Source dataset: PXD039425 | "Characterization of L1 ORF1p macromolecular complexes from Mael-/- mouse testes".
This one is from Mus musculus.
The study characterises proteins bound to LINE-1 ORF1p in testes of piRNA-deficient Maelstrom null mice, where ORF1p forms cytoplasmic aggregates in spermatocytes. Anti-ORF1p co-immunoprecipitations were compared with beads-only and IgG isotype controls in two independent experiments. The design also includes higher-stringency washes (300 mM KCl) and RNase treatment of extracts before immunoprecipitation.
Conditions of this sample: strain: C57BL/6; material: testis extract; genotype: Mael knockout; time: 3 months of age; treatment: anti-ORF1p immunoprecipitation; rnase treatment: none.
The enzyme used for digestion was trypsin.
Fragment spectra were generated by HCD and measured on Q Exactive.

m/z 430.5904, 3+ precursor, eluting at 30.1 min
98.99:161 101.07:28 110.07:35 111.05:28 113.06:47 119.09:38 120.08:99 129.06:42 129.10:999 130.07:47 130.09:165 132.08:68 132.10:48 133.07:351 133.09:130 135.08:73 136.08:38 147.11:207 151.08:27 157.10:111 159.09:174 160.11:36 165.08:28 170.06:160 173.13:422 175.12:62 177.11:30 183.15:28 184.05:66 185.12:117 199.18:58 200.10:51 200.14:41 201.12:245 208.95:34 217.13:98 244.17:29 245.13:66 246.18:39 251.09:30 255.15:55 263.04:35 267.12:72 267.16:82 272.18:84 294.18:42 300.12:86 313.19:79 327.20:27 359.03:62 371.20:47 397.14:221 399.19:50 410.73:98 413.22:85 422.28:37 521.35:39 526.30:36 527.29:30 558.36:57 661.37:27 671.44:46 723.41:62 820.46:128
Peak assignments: [(129.10, "a2"), (147.11, "y1"), (130.09, "y1-NH3"), (820.46, "y7"), (157.10, "b2"), (120.08, "F immonium"), (410.73, "y7++"), (300.12, "internal PSD"), (723.41, "y6"), (399.19, "internal PSDV"), (294.18, "y2"), (521.35, "y4"), (422.28, "y3")]
Best candidate: GVSLLPSDVKFK
P(correct): 0.99
Molecular formula: C60H100N14O17
Share of listed intensity explained: 35%
Bonds covered: 7 of 11
Source protein: Putative helicase MOV-10 (Mov10, P23249)
Residues: 481-492
Taxon: Mus musculus
Order taken from the database: G1-V2, S3-L5, S7-D8